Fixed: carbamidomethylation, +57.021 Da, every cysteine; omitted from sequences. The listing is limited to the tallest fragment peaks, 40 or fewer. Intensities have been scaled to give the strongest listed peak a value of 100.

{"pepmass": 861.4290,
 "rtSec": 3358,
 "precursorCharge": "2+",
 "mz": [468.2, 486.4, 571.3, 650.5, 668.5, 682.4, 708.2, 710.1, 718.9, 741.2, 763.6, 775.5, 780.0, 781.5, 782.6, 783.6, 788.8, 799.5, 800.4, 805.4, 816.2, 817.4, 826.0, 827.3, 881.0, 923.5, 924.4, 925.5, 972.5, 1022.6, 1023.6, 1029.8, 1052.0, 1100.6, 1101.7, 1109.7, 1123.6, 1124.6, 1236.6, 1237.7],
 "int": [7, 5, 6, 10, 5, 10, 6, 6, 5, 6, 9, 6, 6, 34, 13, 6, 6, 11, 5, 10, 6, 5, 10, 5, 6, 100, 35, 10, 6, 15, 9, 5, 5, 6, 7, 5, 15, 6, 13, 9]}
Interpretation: ADVTVLTVPNCFTER (confidence 0.99)
Precursor mass error: -1.1 ppm
Cleavages seen: 7 of 14
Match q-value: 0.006
Protein: Uncharacterized protein (TCDM_05355, V5BJ36)
Protein positions: 133-147
Assigned peaks: 923.5: y7, 1022.6: y8, 1123.6: y9, 1236.6: y10, 668.5: y11²⁺, 718.9: y12²⁺, 826.0: y14²⁺, 486.4: b5, 799.5: b8, 468.2: b5-H2O, 682.4: b7-H2O, 781.5: b8-H2O, 571.3: a6, 782.6: b8-H2O iso1, 800.4: b8 iso1, 924.4: y7 iso1, 1023.6: y8 iso1, 1124.6: y9 iso1, 1237.7: y10 iso1

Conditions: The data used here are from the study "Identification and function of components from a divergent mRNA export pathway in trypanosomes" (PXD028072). The sample was obtained from Trypanosoma cruzi Dm28c. Sample conditions: strain: Dm28c; genotype: wild type. Protease for the digest: trypsin. Measured on LTQ Orbitrap XL ETD. Low-resolution MS/MS; allow 0.5 m/z on fragment masses.